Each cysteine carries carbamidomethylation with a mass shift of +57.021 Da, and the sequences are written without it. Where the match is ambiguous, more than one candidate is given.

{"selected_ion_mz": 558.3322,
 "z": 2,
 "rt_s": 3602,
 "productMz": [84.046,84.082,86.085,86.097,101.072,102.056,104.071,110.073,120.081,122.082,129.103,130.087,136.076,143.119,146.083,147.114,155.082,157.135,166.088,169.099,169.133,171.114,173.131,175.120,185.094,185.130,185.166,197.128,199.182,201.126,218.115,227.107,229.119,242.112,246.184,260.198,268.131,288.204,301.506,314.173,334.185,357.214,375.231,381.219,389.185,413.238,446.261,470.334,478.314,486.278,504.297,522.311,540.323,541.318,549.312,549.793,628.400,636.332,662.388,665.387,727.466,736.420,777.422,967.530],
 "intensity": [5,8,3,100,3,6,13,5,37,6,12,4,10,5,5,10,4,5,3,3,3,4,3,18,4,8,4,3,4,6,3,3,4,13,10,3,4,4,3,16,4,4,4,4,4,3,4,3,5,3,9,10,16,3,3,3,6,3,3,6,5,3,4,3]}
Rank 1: (fo)-GVGFVASPLLK
Posterior probability: 0.75
Other possibilities: none
Matched peaks: {"y1": 147.114, "y2": 260.198, "y4": 470.334, "y6": 628.400, "y7": 727.466, "b2": 185.094, "b3": 242.112, "b4": 389.185, "y1-H2O": 129.103, "y1-NH3": 130.087, "prec-H2O^2": 549.312, "internal VA-CO": 143.119, "internal VA": 171.114, "Imm-K-NH3": 84.082, "Imm-L/I": 86.097, "Imm-F": 120.081}

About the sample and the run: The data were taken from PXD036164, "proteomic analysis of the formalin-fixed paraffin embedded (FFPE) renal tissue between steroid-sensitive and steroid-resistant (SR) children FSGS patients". The biological material was derived from Homo sapiens. Recorded for this sample: material: kidney biopsy, formalin-fixed paraffin-embedded; clinical group: focal segmental glomerulosclerosis (children). Proteins were cut into peptides with trypsin. Mass spectrometer: Q Exactive HF. Fragmentation method: HCD.